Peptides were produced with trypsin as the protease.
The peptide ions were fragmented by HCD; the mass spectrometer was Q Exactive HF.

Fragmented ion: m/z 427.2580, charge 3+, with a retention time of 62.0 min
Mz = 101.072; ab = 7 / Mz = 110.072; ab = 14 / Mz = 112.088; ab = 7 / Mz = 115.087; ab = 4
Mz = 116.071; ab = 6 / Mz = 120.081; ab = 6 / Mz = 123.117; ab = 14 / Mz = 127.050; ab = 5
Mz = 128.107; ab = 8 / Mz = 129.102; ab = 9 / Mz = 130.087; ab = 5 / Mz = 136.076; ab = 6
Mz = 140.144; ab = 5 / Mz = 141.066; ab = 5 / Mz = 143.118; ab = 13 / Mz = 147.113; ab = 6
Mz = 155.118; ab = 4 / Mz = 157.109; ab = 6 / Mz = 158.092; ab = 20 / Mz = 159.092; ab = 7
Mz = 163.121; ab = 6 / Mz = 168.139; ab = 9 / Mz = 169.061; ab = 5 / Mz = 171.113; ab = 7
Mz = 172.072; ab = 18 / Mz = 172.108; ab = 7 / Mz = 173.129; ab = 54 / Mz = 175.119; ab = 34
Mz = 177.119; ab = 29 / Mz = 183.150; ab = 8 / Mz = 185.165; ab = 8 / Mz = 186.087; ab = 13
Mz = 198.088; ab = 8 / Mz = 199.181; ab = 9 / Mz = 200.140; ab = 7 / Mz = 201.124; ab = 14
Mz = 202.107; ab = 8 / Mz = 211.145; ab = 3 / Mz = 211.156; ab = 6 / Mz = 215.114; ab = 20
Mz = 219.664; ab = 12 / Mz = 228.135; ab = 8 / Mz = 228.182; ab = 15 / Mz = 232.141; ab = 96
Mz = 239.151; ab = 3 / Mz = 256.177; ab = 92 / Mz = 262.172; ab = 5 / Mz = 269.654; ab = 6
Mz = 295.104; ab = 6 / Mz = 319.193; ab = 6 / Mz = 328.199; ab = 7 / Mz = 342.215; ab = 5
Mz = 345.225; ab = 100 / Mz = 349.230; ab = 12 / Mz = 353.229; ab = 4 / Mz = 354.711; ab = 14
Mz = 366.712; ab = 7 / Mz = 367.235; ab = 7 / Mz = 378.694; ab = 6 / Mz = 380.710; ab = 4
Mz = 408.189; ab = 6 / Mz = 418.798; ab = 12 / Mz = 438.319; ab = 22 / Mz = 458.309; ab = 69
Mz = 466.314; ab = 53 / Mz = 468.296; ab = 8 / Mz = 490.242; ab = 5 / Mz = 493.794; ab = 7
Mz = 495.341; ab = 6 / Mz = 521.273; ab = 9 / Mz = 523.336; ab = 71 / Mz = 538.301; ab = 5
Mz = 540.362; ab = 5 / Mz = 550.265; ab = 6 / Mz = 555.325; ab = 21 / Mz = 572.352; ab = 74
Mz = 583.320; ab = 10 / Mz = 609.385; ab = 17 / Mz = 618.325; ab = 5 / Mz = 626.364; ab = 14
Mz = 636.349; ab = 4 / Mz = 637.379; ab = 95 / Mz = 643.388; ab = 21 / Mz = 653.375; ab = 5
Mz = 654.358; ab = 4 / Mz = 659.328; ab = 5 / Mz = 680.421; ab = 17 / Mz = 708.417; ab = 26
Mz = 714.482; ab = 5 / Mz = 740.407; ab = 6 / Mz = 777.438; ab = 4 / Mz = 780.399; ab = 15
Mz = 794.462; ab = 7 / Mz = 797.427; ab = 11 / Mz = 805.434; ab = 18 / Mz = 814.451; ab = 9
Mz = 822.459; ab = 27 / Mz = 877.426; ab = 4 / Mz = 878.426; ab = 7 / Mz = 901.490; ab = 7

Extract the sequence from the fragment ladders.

A precursor at m/z 427.2580 with charge 3+ means a neutral mass of 1278.752 Da.

y ladder, starting at 19.018 for water plus a proton, read from the C-terminus:
y1 175.119: +156.101 = R
y2 232.141: +57.022 = G
y3 345.225: +113.084 = L/I
y4 458.309: +113.084 = L/I
y5 572.352: +114.043 = N
y6 643.388: +71.036 = A
y8 814.451: +171.063 = a gap (could be G + N, in either order)
From the last y ion up to MH+: 465.31 = a gap, not read here

b ions in order from the N-terminus, measured from a proton (1.007):
b2 256.177: +255.170 = a gap (could be R + V, in either order)
b3 353.229: +97.052 = P
b4 466.314: +113.085 = L/I
b5 523.336: +57.022 = G
b6 637.379: +114.043 = N
b7 708.417: +71.038 = A
b8 822.459: +114.042 = N

Sequence with mass gaps: (255.170 Da)PLGNANLLGR. L is written for L/I.

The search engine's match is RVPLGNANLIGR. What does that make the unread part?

RV weighs 255.170, for the gap of 255.170.
Whole peptide: calculated 1278.752 Da, measured 1278.752.

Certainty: secure
Ion assignments: 112.088 is imm. R-NH3, 143.118 is int LG-CO, 157.109 is y_1-H2O, 158.092 is y_1-NH3, 171.113 is int LG, 172.072 is int GN, 175.119 is y_1, 177.119 is b_3^2, 183.150 is int PL-CO, 186.087 is int NA, 200.140 is int NL-CO, 211.145 is int PL, 215.114 is y_2-NH3, 228.135 is int NL, 228.182 is a_2, 232.141 is y_2, 239.151 is b_2-NH3, 256.177 is b_2, 262.172 is b_5^2, 319.193 is b_6^2, 328.199 is y_3-NH3, 345.225 is y_3, 353.229 is b_3, 354.711 is b_7^2, 367.235 is int VPLG, 438.319 is a_4, 458.309 is y_4, 466.314 is b_4, 495.341 is a_5, 523.336 is b_5, 555.325 is y_5-NH3, 572.352 is y_5, 609.385 is a_6, 626.364 is y_6-NH3, 637.379 is b_6, 643.388 is y_6, 680.421 is a_7, 708.417 is b_7, 740.407 is y_7-NH3, 794.462 is a_8, 797.427 is y_8-NH3, 805.434 is b_8-NH3, 814.451 is y_8, 822.459 is b_8